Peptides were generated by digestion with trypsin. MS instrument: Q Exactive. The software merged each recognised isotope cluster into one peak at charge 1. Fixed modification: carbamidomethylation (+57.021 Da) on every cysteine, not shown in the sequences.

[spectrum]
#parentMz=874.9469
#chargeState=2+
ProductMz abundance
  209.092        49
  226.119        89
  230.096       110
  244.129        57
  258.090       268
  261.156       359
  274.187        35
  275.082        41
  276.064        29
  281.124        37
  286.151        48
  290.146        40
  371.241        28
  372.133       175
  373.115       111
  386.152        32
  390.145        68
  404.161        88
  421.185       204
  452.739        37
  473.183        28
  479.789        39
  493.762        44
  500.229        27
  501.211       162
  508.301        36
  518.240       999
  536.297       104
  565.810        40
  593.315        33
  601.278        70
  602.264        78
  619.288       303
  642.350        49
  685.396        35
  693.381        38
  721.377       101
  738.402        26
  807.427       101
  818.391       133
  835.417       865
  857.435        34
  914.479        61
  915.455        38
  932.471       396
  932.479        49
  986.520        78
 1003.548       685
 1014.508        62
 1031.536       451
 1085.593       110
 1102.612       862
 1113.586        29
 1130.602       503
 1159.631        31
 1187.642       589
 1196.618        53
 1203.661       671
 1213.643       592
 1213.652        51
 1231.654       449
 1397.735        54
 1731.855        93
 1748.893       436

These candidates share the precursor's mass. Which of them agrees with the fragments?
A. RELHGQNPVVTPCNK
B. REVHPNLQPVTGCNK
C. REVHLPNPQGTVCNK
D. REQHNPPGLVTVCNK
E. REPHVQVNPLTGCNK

Option A.

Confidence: 99%
Identified fragments: int. PC-CO 230.096; y2-NH3 244.129; int. PC 258.090; y2 261.156; int. CN 275.082; b2 286.151; a3 371.241; int. PCN 372.133; y3-NH3 404.161; y3 421.185; int. TPCN 473.183; y4-H2O 500.229; y4-NH3 501.211; a4 508.301; y4 518.240; b4 536.297; b10++ 565.810; b5 593.315; y5-H2O 601.278; y5-NH3 602.264; y5 619.288; a6 693.381; b6 721.377; a7 807.427; b7-NH3 818.391; b7 835.417; y8 914.479; b8 932.471; a9 1003.548; b9-NH3 1014.508; b9 1031.536; a10 1102.612; b10-NH3 1113.586; b10 1130.602; a11 1203.661; b11-H2O 1213.643; b11 1231.654; precursor 1748.893